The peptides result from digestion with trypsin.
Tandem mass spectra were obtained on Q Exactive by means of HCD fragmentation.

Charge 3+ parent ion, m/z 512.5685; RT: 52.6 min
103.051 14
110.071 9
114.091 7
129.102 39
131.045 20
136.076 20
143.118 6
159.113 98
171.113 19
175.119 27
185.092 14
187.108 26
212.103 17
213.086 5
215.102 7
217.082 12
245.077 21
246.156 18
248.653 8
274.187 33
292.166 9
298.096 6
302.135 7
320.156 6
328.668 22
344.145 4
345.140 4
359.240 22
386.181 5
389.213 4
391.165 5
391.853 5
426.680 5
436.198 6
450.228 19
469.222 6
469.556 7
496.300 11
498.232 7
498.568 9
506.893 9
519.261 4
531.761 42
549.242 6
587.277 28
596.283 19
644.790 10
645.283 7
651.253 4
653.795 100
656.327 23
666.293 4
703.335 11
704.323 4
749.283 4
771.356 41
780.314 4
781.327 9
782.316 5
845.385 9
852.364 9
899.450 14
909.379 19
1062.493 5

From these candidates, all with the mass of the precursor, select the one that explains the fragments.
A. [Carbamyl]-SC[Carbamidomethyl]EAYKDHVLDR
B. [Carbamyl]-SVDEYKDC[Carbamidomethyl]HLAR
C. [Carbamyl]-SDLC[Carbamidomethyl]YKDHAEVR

Best fit: B
Matching the b and y ions to the spectrum gives 4 for A, 17 for B and 4 for C.

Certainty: very likely
Annotation: 103.05 a1; 110.07 imm(H); 131.05 b1; 136.08 imm(Y); 175.12 y1; 187.11 internal VD-CO; 212.10 b2-H2O; 215.10 internal VD; 217.08 internal DE-CO; 245.08 internal DE; 246.16 y2; 248.65 y4^2+; 292.17 internal YK; 298.10 internal C[Carbamidomethyl]H; 320.16 y5-NH3^2+; 328.67 y5^2+; 344.15 internal VDE; 345.14 b3; 359.24 y3; 386.18 y6^2+; 436.20 y10^3+; 450.23 y7^2+; 469.22 y11^3+; 469.56 y11^3+ isotope; 496.30 y4; 506.89 prec-NH3^3+; 531.76 y8^2+; 587.28 y9-H2O^2+; 596.28 y9^2+; 644.79 y10-H2O^2+; 645.28 y10-NH3^2+; 653.80 y10^2+; 656.33 y5; 703.34 y11^2+; 771.36 y6; 899.45 y7